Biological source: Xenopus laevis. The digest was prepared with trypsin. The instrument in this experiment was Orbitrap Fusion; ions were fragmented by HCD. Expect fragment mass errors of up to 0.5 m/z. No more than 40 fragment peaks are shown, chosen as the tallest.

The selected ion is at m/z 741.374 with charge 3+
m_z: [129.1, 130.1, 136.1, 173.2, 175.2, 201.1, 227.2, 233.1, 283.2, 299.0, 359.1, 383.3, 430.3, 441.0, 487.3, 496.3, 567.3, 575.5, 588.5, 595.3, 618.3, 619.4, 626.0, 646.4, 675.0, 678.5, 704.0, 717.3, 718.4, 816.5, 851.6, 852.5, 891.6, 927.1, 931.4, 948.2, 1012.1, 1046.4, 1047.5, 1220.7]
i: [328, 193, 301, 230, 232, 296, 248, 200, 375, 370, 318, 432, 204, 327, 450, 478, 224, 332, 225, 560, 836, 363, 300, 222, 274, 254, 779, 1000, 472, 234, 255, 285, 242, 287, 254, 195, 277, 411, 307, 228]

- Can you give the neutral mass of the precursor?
  (m/z − 1.00728) × 3 = 2221.100 Da.

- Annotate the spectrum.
  - y6, 717.3
- y5, 618.3
- b11++, 704.0
- y15+++, 595.3
- y6 13C, 718.4
- y4, 487.3
- y9, 1046.4
- a2, 283.2
- y5 13C, 619.4
- y6++, 359.1
- y9 13C, 1047.5
- imm. Y, 136.1
- y8 or b7-NH3, 931.4
- y7, 816.5
- y1, 175.2
- b10++, 646.4

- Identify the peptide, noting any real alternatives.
  FYQHKFPEVDDVVMVNVR
Assignment confidence: 99%
Next best: none in contention

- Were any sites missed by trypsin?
  1 altogether: after K5.